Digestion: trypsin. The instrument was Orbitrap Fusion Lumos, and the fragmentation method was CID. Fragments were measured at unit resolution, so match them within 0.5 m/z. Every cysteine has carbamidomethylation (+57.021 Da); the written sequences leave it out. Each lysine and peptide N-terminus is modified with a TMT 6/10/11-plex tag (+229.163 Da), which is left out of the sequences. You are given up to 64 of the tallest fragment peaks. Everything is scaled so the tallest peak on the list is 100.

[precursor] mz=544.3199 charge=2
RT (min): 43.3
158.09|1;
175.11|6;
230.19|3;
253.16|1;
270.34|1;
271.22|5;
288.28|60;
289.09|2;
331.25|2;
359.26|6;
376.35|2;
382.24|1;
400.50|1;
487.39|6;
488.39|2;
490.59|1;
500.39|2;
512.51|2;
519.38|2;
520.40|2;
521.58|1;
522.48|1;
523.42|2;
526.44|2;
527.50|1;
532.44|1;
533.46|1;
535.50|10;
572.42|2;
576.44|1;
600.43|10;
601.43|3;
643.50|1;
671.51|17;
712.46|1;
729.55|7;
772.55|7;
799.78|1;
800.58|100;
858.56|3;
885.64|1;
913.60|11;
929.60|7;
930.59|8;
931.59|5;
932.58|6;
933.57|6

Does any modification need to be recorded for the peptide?
No, none.

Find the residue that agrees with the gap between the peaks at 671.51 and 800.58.
For a gap of 129.07, the match is glutamate (E), with residue mass 129.04.

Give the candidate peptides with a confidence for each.
- EQLAELR - 98%

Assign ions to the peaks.
175.11 [y1]; 271.22 [y2-NH3]; 288.28 [y2]; 331.25 [a1]; 359.26 [b1]; 487.39 [b2]; 535.50 [precursor-H2O(2+)]; 600.43 [b3]; 671.51 [b4]; 729.55 [y6]; 772.55 [a5]; 800.58 [b5]; 913.60 [b6]

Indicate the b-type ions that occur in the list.
b1, b2, b3, b4, b5 and b6.

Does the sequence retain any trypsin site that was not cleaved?
Zero missed sites.